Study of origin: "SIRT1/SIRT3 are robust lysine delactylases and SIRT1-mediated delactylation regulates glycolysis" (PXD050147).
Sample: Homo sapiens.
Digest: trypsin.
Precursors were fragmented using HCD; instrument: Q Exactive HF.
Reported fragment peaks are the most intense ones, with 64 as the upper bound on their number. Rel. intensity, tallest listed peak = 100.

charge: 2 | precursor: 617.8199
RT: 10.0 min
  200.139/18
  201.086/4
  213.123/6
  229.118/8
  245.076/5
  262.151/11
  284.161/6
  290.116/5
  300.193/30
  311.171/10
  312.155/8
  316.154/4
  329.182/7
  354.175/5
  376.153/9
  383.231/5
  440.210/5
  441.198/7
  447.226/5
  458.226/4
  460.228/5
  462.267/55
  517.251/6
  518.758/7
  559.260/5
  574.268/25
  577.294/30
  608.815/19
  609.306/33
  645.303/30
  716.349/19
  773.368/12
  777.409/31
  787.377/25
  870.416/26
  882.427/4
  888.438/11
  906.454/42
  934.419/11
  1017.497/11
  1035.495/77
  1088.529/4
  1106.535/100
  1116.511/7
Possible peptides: {"KAEEK[Lactyl]DSLSR": "likely, 75%"}
Observed mass: 1233.625 Da
Assignments: 262.151 [y2]; 462.267 [y4]; 577.294 [y5]; 777.409 [y6]; 906.454 [y7]; 1035.495 [y8]; 1106.535 [y9]; 200.139 [b2]; 329.182 [b3]; 458.226 [b4]; 773.368 [b6]; 888.438 [y7-H2O]; 1088.529 [y9-H2O]; 311.171 [b3-H2O]; 312.155 [b3-NH3]; 440.210 [b4-H2O]; 441.198 [b4-NH3]; 608.815 [parent-H2O^2]; 609.306 [parent-NH3^2]; 201.086 [AE internal]